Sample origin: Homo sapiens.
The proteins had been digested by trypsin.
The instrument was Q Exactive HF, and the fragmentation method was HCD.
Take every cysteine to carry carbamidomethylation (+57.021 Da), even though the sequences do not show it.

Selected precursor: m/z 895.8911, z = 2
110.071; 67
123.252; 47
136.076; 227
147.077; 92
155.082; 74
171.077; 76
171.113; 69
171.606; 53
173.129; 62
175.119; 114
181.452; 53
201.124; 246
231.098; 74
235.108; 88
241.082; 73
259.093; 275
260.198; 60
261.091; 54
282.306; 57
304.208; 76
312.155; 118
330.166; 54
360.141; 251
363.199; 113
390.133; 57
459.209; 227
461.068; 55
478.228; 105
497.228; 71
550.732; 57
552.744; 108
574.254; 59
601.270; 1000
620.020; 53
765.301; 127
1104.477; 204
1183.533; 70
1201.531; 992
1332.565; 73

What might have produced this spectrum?
VTEEMPPLEGDDDTSR, confident

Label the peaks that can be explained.
  173.129 a2
  175.119 y1
  201.124 b2
  231.098 int(TE)
  241.082 int(EE-H2O)
  259.093 int(EE)
  261.091 int(EM)
  312.155 b3-H2O
  330.166 b3
  360.141 int(TEE)
  363.199 y3
  390.133 int(EEM)
  459.209 b4
  478.228 y4
  552.744 y10 2+
  601.270 y11 2+
  765.301 y7
  1104.477 y10
  1183.533 y11-H2O
  1201.531 y11
  1332.565 y12

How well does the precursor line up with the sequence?
The calculated m/z equals 895.8911; accordingly, the error equals 0.0 ppm.

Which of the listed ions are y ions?
y1, y3, y4, y7, y10, y11 and y12.